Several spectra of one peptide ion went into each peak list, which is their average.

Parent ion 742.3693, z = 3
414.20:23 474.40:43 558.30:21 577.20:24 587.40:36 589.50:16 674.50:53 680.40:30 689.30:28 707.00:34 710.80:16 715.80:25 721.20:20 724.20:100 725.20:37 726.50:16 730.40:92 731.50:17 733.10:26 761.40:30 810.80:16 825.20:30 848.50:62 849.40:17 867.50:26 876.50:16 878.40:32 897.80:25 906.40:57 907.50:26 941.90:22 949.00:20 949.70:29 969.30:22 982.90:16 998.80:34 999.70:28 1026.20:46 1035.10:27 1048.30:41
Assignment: GVDAAYDSVGIDTLSSSLDALR (99%)
PTMs: none
Formula: C94H153N25O37
Monoisotopic mass: 2224.0859 Da
Bonds covered: 12 of 21
Order taken from the database: G1-V2, D3-A4, D7-S8, G10-I11, D12-L14, D19-L21
Matched peaks: b5 414.20, y4 474.40, b6 577.20, y5 587.40, y11²⁺ 589.50, y6 or y13²⁺ 674.50, b14-H2O²⁺ 680.40, b14²⁺ 689.30, y14²⁺ 724.20, b15²⁺ 733.10, y7 or b8-H2O 761.40, y16²⁺ 825.20, y8 848.50, y8 isotope 849.40, b18-H2O²⁺ 867.50, b18²⁺ 876.50, b9 878.40, y17²⁺ 906.40, y18²⁺ 941.90, b21²⁺ 1026.20, y20²⁺ 1035.10

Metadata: Sample origin: Schizosaccharomyces pombe. Precursor fragmentation: CID. MS2 resolution: low (0.5 m/z tolerance).